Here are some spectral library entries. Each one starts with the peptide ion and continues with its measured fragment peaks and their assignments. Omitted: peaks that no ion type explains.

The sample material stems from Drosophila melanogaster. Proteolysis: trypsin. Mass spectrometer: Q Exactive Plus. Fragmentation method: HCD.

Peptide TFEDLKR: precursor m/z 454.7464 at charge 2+
74.061; 144 [a1]
84.045; 49 [immonium E-H2O]
84.082; 27 [immonium K-NH3]
86.097; 151 [immonium L/I]
88.040; 17 [immonium D]
102.055; 27 [immonium E]
120.081; 101 [immonium F]
175.119; 121 [y1]
221.129; 1000 [a2]
231.113; 17 [b2-H2O]
249.124; 239 [b2]
277.119; 26 [FE internal]
303.213; 28 [y2]
321.683; 57 [y5-H2O^2]
330.688; 49 [y5^2]
378.166; 13 [b3]
404.222; 201 [y6^2]
416.298; 100 [y3]
445.741; 78 [parent-H2O^2]
493.194; 15 [b4]
531.325; 154 [y4]
642.358; 47 [y5-H2O]
643.348; 11 [y5-NH3]
660.368; 596 [y5]
807.437; 42 [y6]
Conf.: near certain

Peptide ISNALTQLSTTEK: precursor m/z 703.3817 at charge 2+
129.103; 105 [y1-H2O]
147.113; 82 [y1]
158.093; 81 [NA-CO internal]
173.129; 154 [a2]
186.087; 110 [NA internal]
201.124; 201 [b2]
202.082; 92 [SN internal]
258.145; 76 [y2-H2O]
273.119; 250 [SNA internal]
276.155; 45 [y2]
297.156; 106 [b3-H2O]
299.172; 114 [NAL internal]
315.166; 180 [b3]
358.209; 135 [a4]
368.193; 53 [b4-H2O]
369.177; 64 [b4-NH3]
377.204; 92 [y3]
386.204; 509 [b4]
471.293; 75 [a5]
478.251; 107 [y4]
499.288; 89 [b5]
565.283; 248 [y5]
594.317; 51 [y11-H2O^2]
637.831; 41 [y12-H2O^2]
678.368; 219 [y6]
694.377; 72 [parent-H2O^2]
789.400; 73 [y7-NH3]
806.426; 234 [y7]
889.464; 41 [y8-H2O]
907.473; 1000 [y8]
1002.548; 43 [y9-H2O]
1020.557; 507 [y9]
1091.596; 192 [y10]
1205.638; 183 [y11]
1292.672; 143 [y12]
Conf.: near certain